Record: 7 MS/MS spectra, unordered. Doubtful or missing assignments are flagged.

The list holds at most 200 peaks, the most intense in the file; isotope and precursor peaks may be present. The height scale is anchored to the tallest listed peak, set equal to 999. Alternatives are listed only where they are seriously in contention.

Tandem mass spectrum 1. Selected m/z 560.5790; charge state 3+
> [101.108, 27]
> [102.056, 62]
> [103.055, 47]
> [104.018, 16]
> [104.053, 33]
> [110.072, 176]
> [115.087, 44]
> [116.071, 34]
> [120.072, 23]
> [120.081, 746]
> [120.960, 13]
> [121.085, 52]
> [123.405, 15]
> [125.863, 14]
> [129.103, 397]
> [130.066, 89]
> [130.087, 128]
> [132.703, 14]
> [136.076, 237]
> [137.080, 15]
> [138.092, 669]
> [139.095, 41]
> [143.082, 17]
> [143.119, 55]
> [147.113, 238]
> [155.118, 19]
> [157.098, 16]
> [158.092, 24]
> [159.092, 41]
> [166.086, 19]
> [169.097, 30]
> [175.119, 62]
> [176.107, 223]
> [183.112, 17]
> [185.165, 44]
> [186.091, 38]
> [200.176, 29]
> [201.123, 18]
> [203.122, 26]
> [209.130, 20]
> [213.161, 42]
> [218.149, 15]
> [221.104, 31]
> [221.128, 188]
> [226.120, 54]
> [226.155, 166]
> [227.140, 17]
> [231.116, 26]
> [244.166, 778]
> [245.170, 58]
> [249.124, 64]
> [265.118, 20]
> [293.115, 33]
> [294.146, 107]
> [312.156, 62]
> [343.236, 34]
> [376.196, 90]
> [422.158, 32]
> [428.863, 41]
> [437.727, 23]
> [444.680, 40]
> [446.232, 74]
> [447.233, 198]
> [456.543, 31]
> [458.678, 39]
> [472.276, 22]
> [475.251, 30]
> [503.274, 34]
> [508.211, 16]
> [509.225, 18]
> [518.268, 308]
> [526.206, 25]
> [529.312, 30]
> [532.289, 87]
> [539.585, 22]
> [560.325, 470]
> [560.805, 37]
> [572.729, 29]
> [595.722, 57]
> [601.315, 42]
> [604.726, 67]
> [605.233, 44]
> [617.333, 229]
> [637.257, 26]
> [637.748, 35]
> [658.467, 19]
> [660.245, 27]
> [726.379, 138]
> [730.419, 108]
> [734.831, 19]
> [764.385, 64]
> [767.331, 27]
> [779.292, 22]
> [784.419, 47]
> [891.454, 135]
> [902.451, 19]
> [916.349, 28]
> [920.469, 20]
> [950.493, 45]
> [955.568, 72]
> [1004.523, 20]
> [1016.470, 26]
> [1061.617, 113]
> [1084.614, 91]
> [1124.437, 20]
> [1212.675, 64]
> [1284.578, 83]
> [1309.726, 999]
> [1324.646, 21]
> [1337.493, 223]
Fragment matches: 101.108 (K immonium), 102.056 (E immonium), 104.053 (M immonium), 110.072 (H immonium), 120.081 (F immonium), 121.085 (F immonium iso1), 129.103 (y1-H2O), 130.087 (y1-NH3), 136.076 (Y immonium), 137.080 (Y immonium iso1), 147.113 (y1), 221.128 (a2), 226.155 (y2-H2O), 227.140 (y2-NH3), 231.116 (b2-H2O), 244.166 (y2), 245.170 (y2 iso1), 249.124 (b2), 343.236 (y3), 422.158 (YEE internal), 428.863 (y10+++), 458.678 (b7++), 472.276 (y4), 595.722 (b9-H2O++), 601.315 (y5), 604.726 (b9++), 605.233 (b9++ iso1), 660.245 (b10-H2O++), 764.385 (y6), 779.292 (b6), 916.349 (b7), 1016.470 (y8), 1284.578 (y10), 1337.493 (b10)
Possible sequences:
#1 FTM[Oxidation]HMDHYEEVPK - 0.65
#2 FTMHM[Oxidation]DHYEEVPK - 0.35
Protein's organism: Bacillus subtilis

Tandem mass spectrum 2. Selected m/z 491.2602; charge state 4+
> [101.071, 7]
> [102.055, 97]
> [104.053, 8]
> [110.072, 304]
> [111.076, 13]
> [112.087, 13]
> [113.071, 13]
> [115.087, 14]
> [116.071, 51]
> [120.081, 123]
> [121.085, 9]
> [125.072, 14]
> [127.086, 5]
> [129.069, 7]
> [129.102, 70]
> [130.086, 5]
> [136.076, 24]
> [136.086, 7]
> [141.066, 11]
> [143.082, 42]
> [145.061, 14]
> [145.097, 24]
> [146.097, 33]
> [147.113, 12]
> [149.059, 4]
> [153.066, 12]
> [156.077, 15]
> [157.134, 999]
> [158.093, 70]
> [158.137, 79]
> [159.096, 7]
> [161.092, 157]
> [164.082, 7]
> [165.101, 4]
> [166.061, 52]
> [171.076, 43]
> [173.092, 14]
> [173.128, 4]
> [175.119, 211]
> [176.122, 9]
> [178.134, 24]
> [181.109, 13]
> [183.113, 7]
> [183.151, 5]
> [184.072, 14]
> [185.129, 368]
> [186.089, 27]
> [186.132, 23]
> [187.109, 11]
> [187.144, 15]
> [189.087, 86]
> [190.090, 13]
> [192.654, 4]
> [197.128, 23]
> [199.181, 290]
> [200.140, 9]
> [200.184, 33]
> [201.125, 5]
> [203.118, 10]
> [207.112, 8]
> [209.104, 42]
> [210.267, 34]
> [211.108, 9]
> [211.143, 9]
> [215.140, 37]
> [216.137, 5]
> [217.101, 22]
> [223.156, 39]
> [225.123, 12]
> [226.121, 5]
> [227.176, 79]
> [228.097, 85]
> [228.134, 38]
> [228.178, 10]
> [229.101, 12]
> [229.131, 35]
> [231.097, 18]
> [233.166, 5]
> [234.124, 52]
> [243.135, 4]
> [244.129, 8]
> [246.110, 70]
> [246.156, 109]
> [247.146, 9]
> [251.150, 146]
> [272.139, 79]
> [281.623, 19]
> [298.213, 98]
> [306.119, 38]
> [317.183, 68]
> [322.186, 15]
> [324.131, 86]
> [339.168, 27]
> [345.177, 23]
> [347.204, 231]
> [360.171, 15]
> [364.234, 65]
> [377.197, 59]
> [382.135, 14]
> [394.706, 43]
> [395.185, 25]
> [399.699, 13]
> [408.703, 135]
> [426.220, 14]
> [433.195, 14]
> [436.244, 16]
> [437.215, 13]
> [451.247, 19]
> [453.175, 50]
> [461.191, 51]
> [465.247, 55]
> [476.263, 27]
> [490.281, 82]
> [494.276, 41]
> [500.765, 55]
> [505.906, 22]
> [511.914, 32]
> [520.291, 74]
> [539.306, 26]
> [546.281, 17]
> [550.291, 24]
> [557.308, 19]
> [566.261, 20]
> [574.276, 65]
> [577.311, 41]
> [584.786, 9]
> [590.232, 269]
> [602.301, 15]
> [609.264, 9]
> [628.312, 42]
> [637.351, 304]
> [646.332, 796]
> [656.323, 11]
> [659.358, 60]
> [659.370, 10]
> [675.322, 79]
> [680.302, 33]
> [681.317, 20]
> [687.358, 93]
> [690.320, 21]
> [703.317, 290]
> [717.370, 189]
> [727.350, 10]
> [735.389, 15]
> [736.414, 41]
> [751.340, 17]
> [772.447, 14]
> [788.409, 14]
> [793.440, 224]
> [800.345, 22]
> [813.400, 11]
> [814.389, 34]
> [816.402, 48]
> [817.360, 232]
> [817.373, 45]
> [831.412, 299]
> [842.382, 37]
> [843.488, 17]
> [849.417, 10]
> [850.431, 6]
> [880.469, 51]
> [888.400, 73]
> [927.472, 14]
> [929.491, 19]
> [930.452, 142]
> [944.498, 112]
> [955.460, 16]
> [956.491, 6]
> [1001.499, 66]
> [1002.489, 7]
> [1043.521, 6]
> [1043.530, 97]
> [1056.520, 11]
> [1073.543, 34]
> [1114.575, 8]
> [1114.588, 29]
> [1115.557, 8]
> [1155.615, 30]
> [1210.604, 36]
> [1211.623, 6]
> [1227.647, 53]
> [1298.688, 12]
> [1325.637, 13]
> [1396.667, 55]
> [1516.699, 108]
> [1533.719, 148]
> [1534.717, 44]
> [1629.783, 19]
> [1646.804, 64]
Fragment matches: 102.055 (E immonium), 110.072 (H immonium), 111.076 (H immonium iso1), 112.087 (R-NH3 immonium), 120.081 (F immonium), 121.085 (F immonium iso1), 143.082 (ST[Dehydrated]-CO internal), 145.097 (TA-CO internal), 153.066 (ST[Dehydrated]-H2O internal), 157.134 (a2), 158.093 (y1-NH3), 158.137 (a2 iso1), 159.096 (y1-NH3 iso1), 165.101 (y3-H2O++), 171.076 (ST[Dehydrated] internal), 173.092 (TA internal), 175.119 (y1), 176.122 (y1 iso1), 181.109 (HA-CO internal), 185.129 (b2), 186.089 (NA internal), 186.132 (b2 iso1), 199.181 (LI-CO internal), 200.140 (LN-CO internal), 200.184 (LI-CO internal iso1), 209.104 (HA internal), 215.140 (EL-CO internal), 223.156 (LH-CO internal), 225.123 (EL-H2O internal), 227.176 (LI internal), 228.134 (LN internal), 228.178 (LI internal iso1), 229.131 (y2-NH3), 243.135 (EL internal), 246.156 (y2), 251.150 (LH internal), 298.213 (b3), 322.186 (LHA internal), 324.131 (HAD internal), 347.204 (y3), 364.234 (ILH internal), 382.135 (DHE internal), 436.244 (b8++), 437.215 (LHAD internal), 453.175 (ADHE internal), 461.191 (HADH internal), 476.263 (y4-H2O), 494.276 (y4), 500.765 (b9++), 546.281 (y10++), 557.308 (b10++), 577.311 (y5), 646.332 (y6-H2O), 717.370 (y7-H2O), 831.412 (y8-H2O), 849.417 (y8), 850.431 (b16-NH3++), 944.498 (y9-H2O), 1073.543 (y10-H2O), 1227.647 (b11), 1298.688 (b12), 1325.637 (y12-H2O), 1396.667 (y13-H2O), 1533.719 (y14-H2O), 1534.717 (y14-H2O iso1), 1646.804 (y15-H2O)
Possible sequences:
#1 ALILHADHELNAST[Dehydrated]FTAR - 0.80
#2 ALILHADHELNAS[Dehydrated]TFTAR - 0.05
Protein's organism: Bacillus subtilis

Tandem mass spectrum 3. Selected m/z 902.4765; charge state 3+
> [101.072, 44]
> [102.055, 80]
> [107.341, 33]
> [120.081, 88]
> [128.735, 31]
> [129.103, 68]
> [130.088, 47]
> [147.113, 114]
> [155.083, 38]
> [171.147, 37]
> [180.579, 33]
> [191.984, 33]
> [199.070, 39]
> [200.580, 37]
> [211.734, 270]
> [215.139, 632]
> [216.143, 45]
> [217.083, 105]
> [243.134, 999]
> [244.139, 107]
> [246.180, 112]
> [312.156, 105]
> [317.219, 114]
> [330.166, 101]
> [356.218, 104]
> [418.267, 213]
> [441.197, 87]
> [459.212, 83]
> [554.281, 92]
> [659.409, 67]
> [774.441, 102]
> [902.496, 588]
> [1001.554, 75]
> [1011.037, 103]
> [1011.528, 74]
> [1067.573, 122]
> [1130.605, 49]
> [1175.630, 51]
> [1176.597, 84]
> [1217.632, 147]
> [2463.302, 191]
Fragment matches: 101.072 (Q immonium), 102.055 (E immonium), 129.103 (y1-H2O), 130.088 (y1-NH3), 147.113 (y1), 199.070 (SE-H2O internal), 215.139 (a2), 216.143 (a2 iso1), 217.083 (SE internal), 243.134 (b2), 244.139 (b2 iso1), 246.180 (y2), 312.156 (ELS-H2O internal), 317.219 (y3), 330.166 (ELS internal), 356.218 (b3), 418.267 (y4), 459.212 (ELSE internal), 554.281 (b5-H2O), 659.409 (y7), 774.441 (y8), 1001.554 (y10), 1011.037 (y19++), 1067.573 (y20++), 1130.605 (y11), 1176.597 (b10), 1217.632 (y12), 2463.302 (y23)
Possible sequences:
#1 IELSEIEVQLAQLSEVQDAAVTAVK plus a sodium ion in place of a proton (+21.982 Da), site not determined - 0.90

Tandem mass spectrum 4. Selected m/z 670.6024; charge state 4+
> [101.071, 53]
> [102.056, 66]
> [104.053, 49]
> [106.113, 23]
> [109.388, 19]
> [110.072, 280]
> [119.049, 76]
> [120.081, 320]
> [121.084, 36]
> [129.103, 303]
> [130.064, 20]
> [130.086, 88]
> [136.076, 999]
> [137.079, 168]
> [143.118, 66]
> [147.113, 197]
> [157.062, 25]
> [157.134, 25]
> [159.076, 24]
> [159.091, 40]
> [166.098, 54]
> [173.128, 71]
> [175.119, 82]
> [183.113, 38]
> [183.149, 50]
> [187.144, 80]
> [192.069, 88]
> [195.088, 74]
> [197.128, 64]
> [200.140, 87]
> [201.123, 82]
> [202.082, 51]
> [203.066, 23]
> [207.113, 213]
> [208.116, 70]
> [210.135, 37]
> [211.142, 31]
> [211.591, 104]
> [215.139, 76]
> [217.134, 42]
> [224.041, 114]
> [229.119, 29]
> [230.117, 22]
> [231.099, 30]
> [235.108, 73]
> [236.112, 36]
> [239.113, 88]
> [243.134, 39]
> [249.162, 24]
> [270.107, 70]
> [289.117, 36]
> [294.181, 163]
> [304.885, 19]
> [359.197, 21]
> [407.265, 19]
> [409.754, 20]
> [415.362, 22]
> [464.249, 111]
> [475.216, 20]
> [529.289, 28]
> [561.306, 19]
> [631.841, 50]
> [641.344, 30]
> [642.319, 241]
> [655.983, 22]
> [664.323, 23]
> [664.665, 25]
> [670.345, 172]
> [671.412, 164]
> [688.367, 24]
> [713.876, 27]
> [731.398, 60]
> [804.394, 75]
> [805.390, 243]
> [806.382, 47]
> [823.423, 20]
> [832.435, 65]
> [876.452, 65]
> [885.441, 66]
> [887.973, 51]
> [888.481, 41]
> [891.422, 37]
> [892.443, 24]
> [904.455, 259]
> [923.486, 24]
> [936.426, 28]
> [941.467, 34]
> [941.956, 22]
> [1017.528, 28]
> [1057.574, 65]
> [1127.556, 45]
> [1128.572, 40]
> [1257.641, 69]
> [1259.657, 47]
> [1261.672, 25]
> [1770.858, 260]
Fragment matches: 101.071 (Q immonium), 102.056 (E immonium), 110.072 (H immonium), 120.081 (F immonium), 121.084 (F immonium iso1), 129.103 (y1-H2O), 130.086 (y1-NH3), 136.076 (Y immonium), 137.079 (Y immonium iso1), 147.113 (y1), 173.128 (LS-CO internal), 183.113 (LS-H2O internal), 187.144 (TL-CO internal), 195.088 (GH internal), 197.128 (TL-H2O internal), 201.123 (LS internal), 202.082 (SN internal), 215.139 (TL internal), 229.119 (LN[Deamidated] internal), 243.134 (EL internal), 289.117 (SNS internal), 294.181 (y2), 407.265 (y3), 529.289 (y10++), 642.319 (b5), 731.398 (y14++), 805.390 (b6), 823.423 (y16-NH3++), 876.452 (a7), 904.455 (b7), 1017.528 (b8), 1057.574 (y10), 1261.672 (y12)
Possible sequences:
#1 RQELN[Deamidated]YVLSNSLGFGGHNATLIFK - 0.35
#2 RQ[Deamidated]ELNYVLSNSLGFGGHNATLIFK - 0.05

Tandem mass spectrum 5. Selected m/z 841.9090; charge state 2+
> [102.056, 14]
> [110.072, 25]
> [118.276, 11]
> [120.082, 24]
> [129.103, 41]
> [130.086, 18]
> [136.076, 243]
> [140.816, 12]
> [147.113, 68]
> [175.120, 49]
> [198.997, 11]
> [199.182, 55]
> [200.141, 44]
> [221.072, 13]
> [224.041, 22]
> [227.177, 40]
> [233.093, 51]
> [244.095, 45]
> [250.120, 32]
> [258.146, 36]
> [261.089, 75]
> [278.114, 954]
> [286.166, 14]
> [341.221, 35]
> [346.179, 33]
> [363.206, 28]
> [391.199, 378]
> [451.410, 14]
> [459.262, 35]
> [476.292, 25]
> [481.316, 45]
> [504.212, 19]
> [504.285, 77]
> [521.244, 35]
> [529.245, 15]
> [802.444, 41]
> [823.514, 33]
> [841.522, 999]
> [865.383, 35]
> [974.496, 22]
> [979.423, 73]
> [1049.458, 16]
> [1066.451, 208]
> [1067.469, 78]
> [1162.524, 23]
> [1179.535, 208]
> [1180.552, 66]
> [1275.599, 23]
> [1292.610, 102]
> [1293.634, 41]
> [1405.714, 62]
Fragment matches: no ion series assigned
Possible sequences: none found

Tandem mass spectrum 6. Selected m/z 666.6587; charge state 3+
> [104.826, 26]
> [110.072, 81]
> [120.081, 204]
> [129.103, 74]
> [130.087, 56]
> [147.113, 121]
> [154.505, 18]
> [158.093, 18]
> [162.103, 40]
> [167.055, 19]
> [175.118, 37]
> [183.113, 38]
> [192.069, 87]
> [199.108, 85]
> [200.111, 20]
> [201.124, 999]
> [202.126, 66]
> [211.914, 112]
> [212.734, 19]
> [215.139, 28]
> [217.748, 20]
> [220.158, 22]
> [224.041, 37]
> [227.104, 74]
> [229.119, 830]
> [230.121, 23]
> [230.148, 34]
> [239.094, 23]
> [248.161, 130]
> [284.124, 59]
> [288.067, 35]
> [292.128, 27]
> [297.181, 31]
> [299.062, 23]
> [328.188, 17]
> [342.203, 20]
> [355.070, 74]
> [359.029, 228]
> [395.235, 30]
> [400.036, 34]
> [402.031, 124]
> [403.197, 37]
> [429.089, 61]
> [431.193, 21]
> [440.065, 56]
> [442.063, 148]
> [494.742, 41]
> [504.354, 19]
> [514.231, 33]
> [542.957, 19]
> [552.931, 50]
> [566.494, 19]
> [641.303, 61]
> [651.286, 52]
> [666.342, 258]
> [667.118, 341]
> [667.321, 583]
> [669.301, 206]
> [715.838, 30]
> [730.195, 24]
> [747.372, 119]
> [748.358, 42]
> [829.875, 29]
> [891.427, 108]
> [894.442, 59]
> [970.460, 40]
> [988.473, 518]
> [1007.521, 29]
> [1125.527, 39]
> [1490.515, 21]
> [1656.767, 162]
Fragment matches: 110.072 (H immonium), 120.081 (F immonium), 129.103 (y1-H2O), 130.087 (y1-NH3), 147.113 (y1), 199.108 (PE-CO internal), 200.111 (PE-CO internal iso1), 201.124 (a2), 202.126 (a2 iso1), 227.104 (PE internal), 229.119 (b2), 230.121 (b2 iso1), 230.148 (y2-H2O), 248.161 (y2), 284.124 (PEG internal), 342.203 (b3), 395.235 (y3), 431.193 (PEGF internal), 494.742 (y10++), 552.931 (y16+++), 669.301 (PEGFTH internal), 715.838 (y14++), 747.372 (y7), 891.427 (y9), 970.460 (y10-H2O), 988.473 (y10), 1125.527 (y11), 1656.767 (y16)
Possible sequences:
#1 DLLPEGFTHPGSPN[Ammonia-loss]GTFTK - 0.70

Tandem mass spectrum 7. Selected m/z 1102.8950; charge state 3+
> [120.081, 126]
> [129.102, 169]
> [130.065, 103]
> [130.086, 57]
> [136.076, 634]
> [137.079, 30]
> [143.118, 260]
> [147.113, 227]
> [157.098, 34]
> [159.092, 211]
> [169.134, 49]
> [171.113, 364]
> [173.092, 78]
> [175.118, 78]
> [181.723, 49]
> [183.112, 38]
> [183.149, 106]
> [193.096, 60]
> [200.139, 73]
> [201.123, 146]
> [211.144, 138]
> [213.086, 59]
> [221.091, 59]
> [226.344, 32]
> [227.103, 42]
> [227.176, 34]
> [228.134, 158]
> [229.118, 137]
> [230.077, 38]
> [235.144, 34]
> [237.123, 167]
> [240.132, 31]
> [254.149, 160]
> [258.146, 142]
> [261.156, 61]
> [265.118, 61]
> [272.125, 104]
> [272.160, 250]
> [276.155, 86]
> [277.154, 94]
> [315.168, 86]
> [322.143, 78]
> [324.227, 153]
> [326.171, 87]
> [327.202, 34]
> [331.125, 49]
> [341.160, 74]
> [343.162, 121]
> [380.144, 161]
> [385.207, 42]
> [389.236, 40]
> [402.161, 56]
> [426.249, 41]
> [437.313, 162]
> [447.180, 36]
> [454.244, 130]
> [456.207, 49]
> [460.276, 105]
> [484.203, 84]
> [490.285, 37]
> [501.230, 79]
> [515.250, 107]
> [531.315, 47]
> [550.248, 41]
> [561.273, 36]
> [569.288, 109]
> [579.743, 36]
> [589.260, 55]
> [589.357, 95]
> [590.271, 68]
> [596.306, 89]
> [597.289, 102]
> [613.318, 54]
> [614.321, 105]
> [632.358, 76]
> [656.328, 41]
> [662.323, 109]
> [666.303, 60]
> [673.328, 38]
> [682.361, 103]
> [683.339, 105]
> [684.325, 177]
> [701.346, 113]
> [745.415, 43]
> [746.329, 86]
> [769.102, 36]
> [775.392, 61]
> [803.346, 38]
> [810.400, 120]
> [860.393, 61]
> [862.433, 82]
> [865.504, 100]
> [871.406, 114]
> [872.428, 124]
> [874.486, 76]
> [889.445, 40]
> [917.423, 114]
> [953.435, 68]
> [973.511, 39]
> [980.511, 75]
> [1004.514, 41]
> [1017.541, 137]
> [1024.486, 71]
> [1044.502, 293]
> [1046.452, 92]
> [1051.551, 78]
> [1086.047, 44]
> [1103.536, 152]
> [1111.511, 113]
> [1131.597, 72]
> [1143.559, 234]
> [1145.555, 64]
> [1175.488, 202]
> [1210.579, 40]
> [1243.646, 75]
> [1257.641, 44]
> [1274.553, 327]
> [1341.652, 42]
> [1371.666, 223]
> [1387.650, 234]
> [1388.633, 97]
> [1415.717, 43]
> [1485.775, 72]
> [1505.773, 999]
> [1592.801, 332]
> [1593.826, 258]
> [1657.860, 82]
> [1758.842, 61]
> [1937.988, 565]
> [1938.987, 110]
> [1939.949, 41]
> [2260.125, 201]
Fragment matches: 120.081 (F immonium), 129.102 (y1-H2O), 130.086 (y1-NH3), 136.076 (Y immonium), 137.079 (Y immonium iso1), 143.118 (a2), 147.113 (y1), 159.092 (W immonium), 171.113 (b2), 254.149 (b3-H2O), 272.125 (DGV internal), 272.160 (b3), 341.160 (PWG internal), 380.144 (TYD internal), 385.207 (GVDL internal), 454.244 (PWGI internal), 550.248 (b5), 589.260 (b6-H2O), 803.346 (b8-H2O), 810.400 (y7), 1044.502 (y9), 1143.559 (y10), 1371.666 (y12), 1937.988 (y17), 1938.987 (y17 iso1)
Possible sequences:
#1 AVTYDGVDLIGYTPWGIIDIVSFTTGEM[Oxidation]KK picked at isotope +1 - 0.90
Formula: C152H233N33O47S
Matched intensity: 31%
Protein's organism: Bacillus subtilis
Residues the ladder does not order: A1-V2, Y4-D5, G6-T13, P14-I18, D19-I20, S22-F23, T24-K29

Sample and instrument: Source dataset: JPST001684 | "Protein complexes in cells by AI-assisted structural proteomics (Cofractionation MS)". The origin of the sample is Bacillus subtilis subsp. subtilis str. 168. Proteins were proteolysed with trypsin. MS used: Q Exactive.